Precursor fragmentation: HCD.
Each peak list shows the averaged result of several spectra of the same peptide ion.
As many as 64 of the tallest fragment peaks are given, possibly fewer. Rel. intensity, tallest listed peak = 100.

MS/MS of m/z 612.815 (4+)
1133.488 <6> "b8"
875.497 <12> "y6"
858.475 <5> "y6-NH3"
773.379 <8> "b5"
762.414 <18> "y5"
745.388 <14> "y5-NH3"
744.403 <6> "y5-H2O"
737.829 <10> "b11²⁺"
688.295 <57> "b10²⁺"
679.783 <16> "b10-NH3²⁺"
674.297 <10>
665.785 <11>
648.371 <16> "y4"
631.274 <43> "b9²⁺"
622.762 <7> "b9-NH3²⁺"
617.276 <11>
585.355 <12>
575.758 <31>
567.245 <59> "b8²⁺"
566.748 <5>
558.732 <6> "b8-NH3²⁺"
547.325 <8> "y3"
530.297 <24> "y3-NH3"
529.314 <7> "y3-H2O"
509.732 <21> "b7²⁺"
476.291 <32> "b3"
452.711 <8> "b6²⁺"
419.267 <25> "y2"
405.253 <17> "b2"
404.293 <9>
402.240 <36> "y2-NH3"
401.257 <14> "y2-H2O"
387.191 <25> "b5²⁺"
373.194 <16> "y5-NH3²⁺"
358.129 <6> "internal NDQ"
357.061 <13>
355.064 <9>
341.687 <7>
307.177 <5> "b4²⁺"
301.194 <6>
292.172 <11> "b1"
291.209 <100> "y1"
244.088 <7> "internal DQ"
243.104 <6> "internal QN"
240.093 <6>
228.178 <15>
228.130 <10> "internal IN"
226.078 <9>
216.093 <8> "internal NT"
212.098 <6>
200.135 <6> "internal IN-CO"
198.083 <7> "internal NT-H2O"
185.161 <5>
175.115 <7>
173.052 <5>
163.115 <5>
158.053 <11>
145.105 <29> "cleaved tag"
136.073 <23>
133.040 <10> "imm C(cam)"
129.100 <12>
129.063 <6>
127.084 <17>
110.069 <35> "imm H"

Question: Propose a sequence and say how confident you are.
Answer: (+144.10)-FIAHC(+57.02)MNDQNVVINTQQK(+144.10) (secure, 99%)

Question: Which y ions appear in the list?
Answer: y1, y2, y3, y4, y5 and y6.

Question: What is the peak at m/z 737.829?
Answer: m/z: 737.829 | Ion: b11²⁺ | Description: the first 11 residues (FIAHCMNDQNV), charge 2+

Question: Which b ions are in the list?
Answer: b1, b2, b3, b4, b5, b6, b7, b8, b9, b10 and b11.